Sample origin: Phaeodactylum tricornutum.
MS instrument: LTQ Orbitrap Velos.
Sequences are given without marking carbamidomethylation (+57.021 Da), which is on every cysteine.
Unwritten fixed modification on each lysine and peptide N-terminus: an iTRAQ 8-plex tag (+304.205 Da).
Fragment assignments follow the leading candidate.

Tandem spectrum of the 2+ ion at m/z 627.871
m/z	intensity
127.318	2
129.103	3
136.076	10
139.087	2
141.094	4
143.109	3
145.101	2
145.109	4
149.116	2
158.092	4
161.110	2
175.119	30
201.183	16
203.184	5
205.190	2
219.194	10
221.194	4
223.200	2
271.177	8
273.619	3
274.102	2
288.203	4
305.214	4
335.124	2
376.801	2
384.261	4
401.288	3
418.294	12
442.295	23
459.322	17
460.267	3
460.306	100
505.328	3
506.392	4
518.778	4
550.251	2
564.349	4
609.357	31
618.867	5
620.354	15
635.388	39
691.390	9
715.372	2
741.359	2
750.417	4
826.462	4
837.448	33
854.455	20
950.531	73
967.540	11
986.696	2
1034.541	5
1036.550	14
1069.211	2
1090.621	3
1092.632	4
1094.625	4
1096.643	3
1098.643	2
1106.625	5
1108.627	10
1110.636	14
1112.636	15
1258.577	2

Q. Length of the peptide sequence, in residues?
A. Number of residues: 8.

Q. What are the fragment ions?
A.
ion	m/z
y1	175.12
y2	288.20
y3	401.29
y4	564.35
y5	635.39
y6	750.42
y7	837.45
b1	418.29
b2	505.33
b3	620.35
b4	691.39
b5	854.46
b6	967.54
y1-NH3	158.09
y2-NH3	271.18
y3-NH3	384.26
a5	826.46
precursor-H2O(2+)	618.87
int SDA	274.10
immonium Y	136.08
cleaved tag	305.21

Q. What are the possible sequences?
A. LSDAYILR, 99%

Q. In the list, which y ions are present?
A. y1, y2, y3, y4, y5, y6 and y7.

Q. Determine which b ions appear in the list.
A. b1, b2, b3, b4, b5 and b6.

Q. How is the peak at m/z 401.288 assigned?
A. m/z 401.288 is y3: the last 3 residues (ILR), charge 1+.